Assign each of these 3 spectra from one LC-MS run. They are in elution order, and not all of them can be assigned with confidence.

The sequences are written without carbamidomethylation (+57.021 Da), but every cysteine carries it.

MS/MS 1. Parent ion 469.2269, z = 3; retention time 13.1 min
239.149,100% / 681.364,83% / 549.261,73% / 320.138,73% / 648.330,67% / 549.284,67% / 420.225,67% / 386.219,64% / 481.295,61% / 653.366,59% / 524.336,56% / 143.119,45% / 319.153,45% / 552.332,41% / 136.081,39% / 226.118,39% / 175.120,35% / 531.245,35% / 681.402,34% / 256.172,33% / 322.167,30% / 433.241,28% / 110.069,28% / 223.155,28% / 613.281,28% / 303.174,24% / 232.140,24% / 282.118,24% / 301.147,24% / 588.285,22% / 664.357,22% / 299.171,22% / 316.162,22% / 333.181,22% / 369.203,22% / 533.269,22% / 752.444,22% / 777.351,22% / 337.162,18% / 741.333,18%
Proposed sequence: none found

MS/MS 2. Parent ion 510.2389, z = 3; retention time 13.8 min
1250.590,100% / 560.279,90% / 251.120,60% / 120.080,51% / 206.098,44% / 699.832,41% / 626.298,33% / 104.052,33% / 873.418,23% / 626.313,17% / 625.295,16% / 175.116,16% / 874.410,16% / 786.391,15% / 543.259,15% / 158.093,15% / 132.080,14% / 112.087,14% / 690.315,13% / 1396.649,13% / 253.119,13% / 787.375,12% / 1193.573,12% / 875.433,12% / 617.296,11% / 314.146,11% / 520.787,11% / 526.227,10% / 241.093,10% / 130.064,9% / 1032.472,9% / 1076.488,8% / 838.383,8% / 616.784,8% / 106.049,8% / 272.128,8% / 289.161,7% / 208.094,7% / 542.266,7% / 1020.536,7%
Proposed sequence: no peptide assigned

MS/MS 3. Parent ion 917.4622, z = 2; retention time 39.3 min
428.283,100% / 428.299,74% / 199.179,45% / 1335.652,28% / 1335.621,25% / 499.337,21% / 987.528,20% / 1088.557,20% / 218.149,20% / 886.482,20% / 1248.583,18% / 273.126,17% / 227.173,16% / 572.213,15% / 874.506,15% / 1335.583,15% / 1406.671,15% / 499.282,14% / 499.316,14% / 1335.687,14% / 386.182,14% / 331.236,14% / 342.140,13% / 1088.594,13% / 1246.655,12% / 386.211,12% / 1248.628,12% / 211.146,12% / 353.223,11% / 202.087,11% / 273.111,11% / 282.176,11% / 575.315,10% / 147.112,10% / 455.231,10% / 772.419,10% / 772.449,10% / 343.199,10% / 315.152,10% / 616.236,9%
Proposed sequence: no peptide assigned

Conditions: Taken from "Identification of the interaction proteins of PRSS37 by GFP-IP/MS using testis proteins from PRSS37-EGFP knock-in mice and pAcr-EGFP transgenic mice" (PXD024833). The sample derives from Mus musculus. The enzyme used for digestion was trypsin. Instrument of acquisition: TripleTOF 5600.